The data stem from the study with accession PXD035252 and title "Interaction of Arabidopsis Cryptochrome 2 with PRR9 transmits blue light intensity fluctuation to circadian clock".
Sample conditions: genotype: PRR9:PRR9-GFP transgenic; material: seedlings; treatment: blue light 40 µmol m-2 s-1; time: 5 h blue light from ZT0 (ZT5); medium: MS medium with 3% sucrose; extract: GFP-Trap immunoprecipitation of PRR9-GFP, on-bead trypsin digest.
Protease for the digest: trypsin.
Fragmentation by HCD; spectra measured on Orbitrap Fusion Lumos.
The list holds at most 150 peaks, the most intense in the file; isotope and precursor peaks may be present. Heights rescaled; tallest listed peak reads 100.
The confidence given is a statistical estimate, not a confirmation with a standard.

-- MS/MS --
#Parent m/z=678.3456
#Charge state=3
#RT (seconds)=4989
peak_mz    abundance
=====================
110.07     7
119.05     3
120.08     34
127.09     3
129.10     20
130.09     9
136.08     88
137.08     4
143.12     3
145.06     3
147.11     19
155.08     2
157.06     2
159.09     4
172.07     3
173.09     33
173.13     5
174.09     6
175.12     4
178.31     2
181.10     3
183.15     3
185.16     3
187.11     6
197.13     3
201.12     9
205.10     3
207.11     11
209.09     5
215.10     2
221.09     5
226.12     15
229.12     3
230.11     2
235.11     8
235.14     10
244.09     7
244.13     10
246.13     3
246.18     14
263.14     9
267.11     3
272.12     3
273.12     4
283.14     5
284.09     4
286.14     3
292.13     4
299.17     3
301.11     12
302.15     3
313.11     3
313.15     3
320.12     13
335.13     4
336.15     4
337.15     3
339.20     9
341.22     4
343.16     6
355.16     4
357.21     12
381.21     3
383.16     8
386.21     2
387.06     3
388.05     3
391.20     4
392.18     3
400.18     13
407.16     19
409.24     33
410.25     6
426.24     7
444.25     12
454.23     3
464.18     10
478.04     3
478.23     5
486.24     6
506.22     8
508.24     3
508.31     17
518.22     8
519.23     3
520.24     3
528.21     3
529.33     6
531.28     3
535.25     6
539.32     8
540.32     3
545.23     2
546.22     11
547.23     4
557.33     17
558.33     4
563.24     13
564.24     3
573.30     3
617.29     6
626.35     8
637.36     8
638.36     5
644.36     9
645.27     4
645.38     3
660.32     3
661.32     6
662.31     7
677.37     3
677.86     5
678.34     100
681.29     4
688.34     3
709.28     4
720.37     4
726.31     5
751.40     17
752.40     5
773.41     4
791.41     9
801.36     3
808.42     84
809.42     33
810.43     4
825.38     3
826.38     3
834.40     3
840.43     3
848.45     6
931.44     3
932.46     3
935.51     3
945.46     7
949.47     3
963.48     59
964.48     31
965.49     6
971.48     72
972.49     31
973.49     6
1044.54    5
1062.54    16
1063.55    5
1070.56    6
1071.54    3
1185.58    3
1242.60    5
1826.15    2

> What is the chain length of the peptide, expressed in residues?
The peptide has 18 residues.

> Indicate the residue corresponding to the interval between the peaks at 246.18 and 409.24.
The two peaks differ by 163.06; this matches tyrosine (Y), residue mass 163.06.

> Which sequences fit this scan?
1. DKISISFGDVYGNEVYVK	high

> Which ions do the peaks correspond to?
[(678.34, "p+++"), (136.08, "immonium Y"), (808.42, "y_7"), (971.48, "y_8"), (963.48, "b_9"), (120.08, "immonium F"), (409.24, "y_3"), (809.42, "y_7 13C"), (964.48, "b_9 13C"), (972.49, "y_8 13C"), (129.10, "y_1-H2O"), (407.16, "internal-SFGD"), (147.11, "y_1"), (751.40, "y_6"), (557.33, "b_5"), (508.31, "y_4"), (1062.54, "b_10"), (226.12, "b_2-H2O"), (246.18, "y_2"), (400.18, "internal-GNEV"), (320.12, "internal-FGD"), (357.21, "b_3"), (301.11, "internal-GNE"), (444.25, "b_4"), (207.11, "internal-SF-CO"), (464.18, "internal-YGNE"), (244.13, "b_2"), (235.14, "internal-VY-CO"), (644.36, "b_6"), (339.20, "b_3-H2O"), (130.09, "y_1-NH3"), (263.14, "internal-VY"), (201.12, "internal-IS"), (626.35, "b_6-H2O"), (506.22, "internal-NEVY"), (539.32, "b_5-H2O"), (637.36, "y_5"), (235.11, "internal-SF"), (945.46, "b_9-H2O"), (426.24, "b_4-H2O"), (244.09, "internal-NE"), (187.11, "internal-DV-CO"), (965.49, "b_9 13C2"), (1070.56, "y_9"), (529.33, "a_5"), (410.25, "y_3 13C"), (848.45, "b_8"), (973.49, "y_8 13C2"), (486.24, "y_8++"), (343.16, "internal-NEV"), (173.13, "internal-IS-CO"), (752.40, "y_6 13C"), (1063.55, "b_10 13C"), (1242.60, "y_11"), (1044.54, "b_10-H2O"), (221.09, "internal-YG"), (638.36, "y_5 13C"), (335.13, "internal-YGN"), (292.13, "internal-SFG"), (773.41, "b_7-H2O"), (810.43, "y_7 13C2"), (137.08, "immonium Y 13C"), (1185.58, "y_10"), (205.10, "internal-FG"), (540.32, "b_5-H2O 13C"), (172.07, "internal-GN"), (272.12, "internal-GDV"), (392.18, "internal-EVY"), (229.12, "internal-EV"), (215.10, "internal-DV")]

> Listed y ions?
y1, y2, y3, y4, y5, y6, y7, y8, y9, y10 and y11.

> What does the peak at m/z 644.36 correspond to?
The signal at m/z 644.36 is annotated b_6: the first 6 residues (DKISIS), charge 1+.